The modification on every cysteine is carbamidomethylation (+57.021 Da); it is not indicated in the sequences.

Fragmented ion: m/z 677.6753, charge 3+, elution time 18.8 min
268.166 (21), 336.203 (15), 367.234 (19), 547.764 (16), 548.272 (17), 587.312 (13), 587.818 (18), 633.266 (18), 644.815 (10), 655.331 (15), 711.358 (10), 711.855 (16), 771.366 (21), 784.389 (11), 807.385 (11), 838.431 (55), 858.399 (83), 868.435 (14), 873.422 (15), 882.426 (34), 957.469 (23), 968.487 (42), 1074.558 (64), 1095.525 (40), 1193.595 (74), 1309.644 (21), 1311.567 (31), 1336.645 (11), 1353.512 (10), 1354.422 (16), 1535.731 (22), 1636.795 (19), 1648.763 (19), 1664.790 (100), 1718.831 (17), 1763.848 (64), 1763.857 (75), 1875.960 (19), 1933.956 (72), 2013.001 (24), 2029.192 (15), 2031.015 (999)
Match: PGLVENLDVHVSSYGSVMK - 99%
Modified residues: none; Molecular formula: C89H143N23O29S; Backbone bonds with an ion: 11 of 18; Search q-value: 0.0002; Taxon: Akkermansia muciniphila; Measured neutral mass: 2030.004 Da; Specificity: one end was not made by the enzyme
Fragment assignments:
- b3, 268.166
- VHV internal, 336.203
- b4, 367.234
- y10^2, 547.764
- b11^2, 587.312
- b11^2 iso1, 587.818
- y13^2, 711.358
- y13^2 iso1, 711.855
- y7, 771.366
- b15^2, 784.389
- b8, 838.431
- y8, 858.399
- b17-H2O^2, 868.435
- y16-H2O^2, 873.422
- y16^2, 882.426
- y9, 957.469
- b10, 1074.558
- y11, 1193.595
- y14, 1535.731
- b16-H2O, 1636.795
- y15, 1664.790
- y16, 1763.857
- y18, 1933.956
- precursor, 2031.015

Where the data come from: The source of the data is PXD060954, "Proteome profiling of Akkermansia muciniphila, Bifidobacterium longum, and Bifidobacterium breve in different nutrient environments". Source species: Akkermansia muciniphila ATCC BAA-835. The sample: strain: ATCC BAA-835; treatment: monoculture; medium: BHI base medium; material: cell pellet; time: 24 h. Proteins were proteolysed with trypsin. The instrument was timsTOF Pro.